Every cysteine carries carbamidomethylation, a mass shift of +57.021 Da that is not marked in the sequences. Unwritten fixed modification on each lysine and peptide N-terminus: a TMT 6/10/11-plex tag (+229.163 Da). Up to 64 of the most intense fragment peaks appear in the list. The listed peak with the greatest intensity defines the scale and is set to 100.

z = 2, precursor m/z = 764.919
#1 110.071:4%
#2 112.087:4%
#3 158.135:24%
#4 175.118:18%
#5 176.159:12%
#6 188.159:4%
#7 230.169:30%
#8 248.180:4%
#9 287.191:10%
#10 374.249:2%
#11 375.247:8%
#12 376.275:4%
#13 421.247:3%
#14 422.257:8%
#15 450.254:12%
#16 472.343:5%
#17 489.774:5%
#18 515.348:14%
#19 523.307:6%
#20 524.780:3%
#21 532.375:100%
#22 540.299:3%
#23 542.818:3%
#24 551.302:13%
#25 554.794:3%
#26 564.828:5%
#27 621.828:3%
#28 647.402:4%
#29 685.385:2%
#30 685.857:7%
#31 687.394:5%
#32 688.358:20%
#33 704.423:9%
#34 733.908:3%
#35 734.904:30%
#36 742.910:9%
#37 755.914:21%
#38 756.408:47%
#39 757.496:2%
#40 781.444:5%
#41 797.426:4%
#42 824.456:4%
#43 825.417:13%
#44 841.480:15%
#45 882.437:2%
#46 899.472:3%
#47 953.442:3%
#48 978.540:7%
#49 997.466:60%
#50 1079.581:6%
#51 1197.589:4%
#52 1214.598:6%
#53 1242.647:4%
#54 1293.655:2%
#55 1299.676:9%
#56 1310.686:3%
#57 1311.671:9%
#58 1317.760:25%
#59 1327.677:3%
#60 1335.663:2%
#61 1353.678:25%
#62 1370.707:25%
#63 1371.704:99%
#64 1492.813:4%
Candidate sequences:
1. GYTHHGDKR	99%
Elemental formula: C61[13C]8H107N19[15N]2O18
Explained intensity: 56%
Bonds covered: 8 of 8
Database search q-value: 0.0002
Protein match: Death domain-containing protein (NEMVEDRAFT_v1g237924, A7RFT1)
Location: 83-91
Measured neutral mass: 1527.823 Da
Residues whose order the peaks leave open: none
Identified fragments:
110.071,imm H
112.087,imm R-17
175.118,y1
230.169,cleaved tag
287.191,b1
421.247,y5^2+
422.257,a2
450.254,b2
489.774,y6^2+
515.348,y2-17
523.307,a3
532.375,y2
540.299,y7^2+
551.302,b3
621.828,y8^2+
647.402,y3
687.394,y4-17
688.358,b4
704.423,y4
755.914,p-18^2+
756.408,p-17^2+
797.426,a5
824.456,y5-17
825.417,b5
841.480,y5
882.437,b6
978.540,y6
997.466,b7
1079.581,y7
1242.647,y8

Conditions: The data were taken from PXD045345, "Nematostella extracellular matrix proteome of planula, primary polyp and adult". This one is from Nematostella vectensis. The sample: material: decellularized mesoglea (extracellular matrix). Proteins were cut into peptides with trypsin. These spectra were measured on Q Exactive.